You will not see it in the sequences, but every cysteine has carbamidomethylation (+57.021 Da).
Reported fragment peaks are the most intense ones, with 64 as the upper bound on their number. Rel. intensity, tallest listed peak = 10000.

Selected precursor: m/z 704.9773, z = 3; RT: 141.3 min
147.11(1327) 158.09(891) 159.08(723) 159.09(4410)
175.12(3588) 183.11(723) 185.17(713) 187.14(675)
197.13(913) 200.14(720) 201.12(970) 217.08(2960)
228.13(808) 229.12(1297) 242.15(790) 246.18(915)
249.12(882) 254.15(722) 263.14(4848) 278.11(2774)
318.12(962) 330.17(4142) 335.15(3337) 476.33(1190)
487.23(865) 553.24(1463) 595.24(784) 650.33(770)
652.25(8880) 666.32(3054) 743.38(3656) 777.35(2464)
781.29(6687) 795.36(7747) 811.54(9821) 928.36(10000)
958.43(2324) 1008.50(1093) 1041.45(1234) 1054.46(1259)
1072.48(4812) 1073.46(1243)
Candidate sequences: {"(ac)-THNSALEYNIFEGMECR": 0.70, "none of these": 0.30}
Neutral mass: 2111.910 Da
What each peak is: y1-NH3 (158.09), SA internal (159.08), y1 (175.12), NI-CO internal (200.14), NI internal (228.13), YN internal (278.11), y2-NH3 (318.12), y2 (335.15), b5 (553.24), y4 (595.24), y5 (652.25), b6 (666.32), b7-H2O (777.35), y6 (781.29), b7 (795.36), y7 (928.36), b8 (958.43), y8 (1041.45), b9-H2O (1054.46), b9 (1072.48)

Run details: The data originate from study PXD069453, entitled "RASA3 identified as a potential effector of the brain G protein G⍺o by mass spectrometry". Source species: Mus musculus. Experimental condition: material: whole brain lysate immunoprecipitate; treatment: anti-Gαo IP, GTPγS; dose: 100 µM nucleotide; extract: gel plug in-gel tryptic digest. Digestion was done with trypsin. MS used: Q Exactive Plus.